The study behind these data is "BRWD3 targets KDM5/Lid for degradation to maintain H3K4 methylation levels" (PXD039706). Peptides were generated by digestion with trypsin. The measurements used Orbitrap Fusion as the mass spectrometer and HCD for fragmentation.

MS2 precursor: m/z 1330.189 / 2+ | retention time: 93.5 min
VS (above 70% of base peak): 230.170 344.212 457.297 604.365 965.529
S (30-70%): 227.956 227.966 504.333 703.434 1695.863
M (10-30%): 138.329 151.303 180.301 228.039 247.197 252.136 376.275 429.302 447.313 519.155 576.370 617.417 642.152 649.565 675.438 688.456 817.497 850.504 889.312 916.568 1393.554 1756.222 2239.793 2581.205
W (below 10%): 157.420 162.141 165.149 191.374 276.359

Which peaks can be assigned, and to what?
376.275 (y1 +K[TMT6plex]) | 447.313 (y2 +A) | 504.333 (y3 +G) | 617.417 (y4 +I) | 688.456 (y5 +A) | 817.497 (y6 +E) | 916.568 (y7 +V) | 344.212 (b1 +[TMT6plex]-N) | 457.297 (b2 +L) | 604.365 (b3 +F) | 703.434 (b4 +V) | 850.504 (b5 +F) | 965.529 (b6 +D) | 429.302 (a2) | 576.370 (a3) | 675.438 (a4) | 230.170 (whole tag)

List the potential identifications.
[TMT6plex]-NLFVFDPETC[Carbamidomethyl]AGYVEAIGAK[TMT6plex]
Probability: 0.90
Other candidates: none

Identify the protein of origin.
SUMO-activating enzyme subunit 1 (CG12276, A0ANV7), residues 318 to 337 (shared; other genes: 1).

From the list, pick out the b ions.
b1, b2, b3, b4, b5 and b6.

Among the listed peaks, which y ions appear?
y1, y2, y3, y4, y5, y6 and y7.

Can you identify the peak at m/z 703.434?
The ion b4 gives the peak at m/z 703.434; it corresponds to the first 4 residues (NLFV), charge 1+.